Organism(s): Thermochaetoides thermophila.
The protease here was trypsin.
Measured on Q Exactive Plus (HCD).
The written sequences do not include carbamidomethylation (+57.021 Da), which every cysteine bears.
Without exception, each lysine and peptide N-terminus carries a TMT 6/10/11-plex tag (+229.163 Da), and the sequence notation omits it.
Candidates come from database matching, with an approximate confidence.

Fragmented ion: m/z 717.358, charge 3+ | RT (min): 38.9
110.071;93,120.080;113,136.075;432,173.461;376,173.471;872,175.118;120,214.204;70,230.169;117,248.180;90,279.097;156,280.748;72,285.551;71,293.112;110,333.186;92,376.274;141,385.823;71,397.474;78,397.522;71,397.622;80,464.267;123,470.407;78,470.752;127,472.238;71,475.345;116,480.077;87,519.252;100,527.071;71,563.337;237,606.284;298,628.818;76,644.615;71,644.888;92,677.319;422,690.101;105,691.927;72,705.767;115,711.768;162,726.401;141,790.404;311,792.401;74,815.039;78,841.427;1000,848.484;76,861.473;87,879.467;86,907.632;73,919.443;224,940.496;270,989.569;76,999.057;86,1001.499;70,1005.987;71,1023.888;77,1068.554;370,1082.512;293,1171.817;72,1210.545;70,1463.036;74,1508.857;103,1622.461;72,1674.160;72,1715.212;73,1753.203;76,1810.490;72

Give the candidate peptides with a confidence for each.
- YAVYDVQYELASGEGTR	very strong, 99%

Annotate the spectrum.
841.427: b5
136.075: imm. Y
677.319: y7
1068.554: b7
790.404: y8
606.284: y6
1082.512: y10
940.496: b6
563.337: b3
919.443: y9
279.097: YD internal
726.401: b4
464.267: b2
175.118: y1
230.169: whole tag
293.112: YE internal
519.252: y5
333.186: y3

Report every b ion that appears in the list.
b2, b3, b4, b5, b6 and b7.

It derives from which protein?
Cofilin (CTHT_0006070, G0RYB2, Chaetomium thermophilum), residues 76 to 92.